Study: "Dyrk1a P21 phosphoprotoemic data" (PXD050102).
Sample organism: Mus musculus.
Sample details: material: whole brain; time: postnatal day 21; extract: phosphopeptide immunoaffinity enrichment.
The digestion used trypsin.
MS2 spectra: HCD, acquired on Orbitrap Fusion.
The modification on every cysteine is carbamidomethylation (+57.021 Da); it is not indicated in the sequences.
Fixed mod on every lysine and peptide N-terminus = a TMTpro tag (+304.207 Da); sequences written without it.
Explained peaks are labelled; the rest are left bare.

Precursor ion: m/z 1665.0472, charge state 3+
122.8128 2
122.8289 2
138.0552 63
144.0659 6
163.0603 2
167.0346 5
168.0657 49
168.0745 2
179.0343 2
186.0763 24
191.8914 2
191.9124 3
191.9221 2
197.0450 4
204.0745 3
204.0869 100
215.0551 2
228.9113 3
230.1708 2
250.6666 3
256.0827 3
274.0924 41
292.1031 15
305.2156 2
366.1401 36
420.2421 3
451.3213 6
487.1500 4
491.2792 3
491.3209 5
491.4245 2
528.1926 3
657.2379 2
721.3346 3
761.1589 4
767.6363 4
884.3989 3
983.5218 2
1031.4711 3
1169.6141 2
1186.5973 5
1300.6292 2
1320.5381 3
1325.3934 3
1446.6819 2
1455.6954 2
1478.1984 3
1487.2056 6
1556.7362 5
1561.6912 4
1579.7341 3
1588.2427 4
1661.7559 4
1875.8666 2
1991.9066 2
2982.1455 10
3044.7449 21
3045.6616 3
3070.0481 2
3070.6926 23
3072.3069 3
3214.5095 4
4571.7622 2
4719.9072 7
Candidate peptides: no peptide assigned
Precursor neutral mass: 4992.120 Da